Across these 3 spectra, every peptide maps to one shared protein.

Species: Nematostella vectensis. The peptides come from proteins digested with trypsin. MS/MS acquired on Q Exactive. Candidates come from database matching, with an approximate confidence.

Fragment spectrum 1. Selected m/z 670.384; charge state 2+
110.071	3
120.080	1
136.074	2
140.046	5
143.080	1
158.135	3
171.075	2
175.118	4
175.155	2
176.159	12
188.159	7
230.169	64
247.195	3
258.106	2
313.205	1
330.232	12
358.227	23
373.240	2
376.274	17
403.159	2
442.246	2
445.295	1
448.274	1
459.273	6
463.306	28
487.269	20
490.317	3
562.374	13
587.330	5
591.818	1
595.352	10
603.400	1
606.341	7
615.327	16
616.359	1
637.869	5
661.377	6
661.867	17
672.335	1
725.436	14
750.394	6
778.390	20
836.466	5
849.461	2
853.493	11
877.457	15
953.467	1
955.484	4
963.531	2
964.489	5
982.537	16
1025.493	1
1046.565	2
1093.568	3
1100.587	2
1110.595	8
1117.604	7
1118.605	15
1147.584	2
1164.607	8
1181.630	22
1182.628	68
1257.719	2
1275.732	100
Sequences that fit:
1. [+229.1629]-QEQYVSK[+229.1629] - high, 99%
Matched peaks: tag ion (230.169), y2 (463.306), b1 (358.227), b4 (778.390), b2 (487.269), y1 (376.274), parent-NH3^2 (661.867), b3 (615.327), y6 (982.537), b5 (877.457), y4 (725.436), y3 (562.374), a1 (330.232), y5 (853.493), parent-H2O^2 (661.377), a4 (750.394), a2 (459.273), b6 (964.489), a3 (587.330), y5-NH3 (836.466), a5 (849.461), imm(Y) (136.074), y2-H2O (445.295)

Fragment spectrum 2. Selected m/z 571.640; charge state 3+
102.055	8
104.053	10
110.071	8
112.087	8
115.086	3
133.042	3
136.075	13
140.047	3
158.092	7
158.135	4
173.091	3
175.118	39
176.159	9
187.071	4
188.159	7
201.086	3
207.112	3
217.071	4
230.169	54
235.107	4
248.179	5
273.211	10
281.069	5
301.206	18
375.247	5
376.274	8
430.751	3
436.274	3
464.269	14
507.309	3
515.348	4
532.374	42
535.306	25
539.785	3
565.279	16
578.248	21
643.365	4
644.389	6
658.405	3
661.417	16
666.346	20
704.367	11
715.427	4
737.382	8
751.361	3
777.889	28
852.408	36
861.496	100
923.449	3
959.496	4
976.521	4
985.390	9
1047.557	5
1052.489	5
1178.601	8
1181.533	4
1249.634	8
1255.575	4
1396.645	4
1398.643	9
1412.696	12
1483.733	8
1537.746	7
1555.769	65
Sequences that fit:
1. [+229.1629]-AYAMADAEEK[+229.1629]R - high, 99%
Matched peaks: y5 (861.496), tag ion (230.169), y2 (532.374), y1 (175.118), b6 (852.408), b3 (535.306), b4 (666.346), b1 (301.206), y3 (661.417), b2 (464.269), imm(Y) (136.075), y10 (1412.696), a1 (273.211), imm(M) (104.053), imm(E) (102.055), b5 (737.382), y8 (1178.601), y9 (1249.634), imm(R-NH3) (112.087), y1-NH3 (158.092), y3-NH3 (644.389), b8 (1052.489), y7 (1047.557), b9 (1181.533), int. AD (187.071), y6 (976.521), y2-NH3 (515.348), y6-NH3 (959.496), int. YA (235.107), int. YA-CO (207.112), a2 (436.274), a3 (507.309), b7 (923.449), int. AE-CO (173.091), int. AE (201.086)

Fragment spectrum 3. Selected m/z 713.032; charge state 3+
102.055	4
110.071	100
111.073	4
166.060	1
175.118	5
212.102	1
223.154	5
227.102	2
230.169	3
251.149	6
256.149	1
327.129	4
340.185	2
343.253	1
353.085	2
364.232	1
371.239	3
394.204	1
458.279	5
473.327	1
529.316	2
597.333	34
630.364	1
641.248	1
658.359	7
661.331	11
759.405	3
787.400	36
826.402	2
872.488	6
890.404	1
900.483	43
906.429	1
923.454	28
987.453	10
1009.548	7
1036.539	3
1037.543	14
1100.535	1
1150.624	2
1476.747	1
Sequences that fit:
1. [+229.1629]-LDAEELHLPNDPELM[+15.9949]R - high, 99%
Matched peaks: imm(H) (110.071), b6 (900.483), b5 (787.400), y5-CH4SO (597.333), y8-CH4SO (923.454), b7 (1037.543), y5 (661.331), y8 (987.453), b4 (658.359), a7 (1009.548), a6 (872.488), int. LH (251.149), int. LH-CO (223.154), b2 (458.279), y1 (175.118), int. PND (327.129), imm(E) (102.055), imm(H) 13C (111.073), a5 (759.405), y9-CH4SO (1036.539), y3-CH4SO (371.239), tag ion (230.169), b8 (1150.624), b3 (529.316), y7-CH4SO (826.402), int. PEL (340.185), int. PE (227.102), int. PN (212.102), int. LHL (364.232), b1 (343.253), b11 (1476.747), a4 (630.364), y9 (1100.535), y7 (890.404)

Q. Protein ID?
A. Active breakpoint cluster region-related protein (NEMVEDRAFT_v1g239294, A7RM51).

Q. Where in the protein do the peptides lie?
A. QEQYVSK (278-284), AYAMADAEEKR (709-719), LDAEELHLPNDPELMR (802-817).

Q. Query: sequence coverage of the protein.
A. In residues: 34 of 865, or 4%.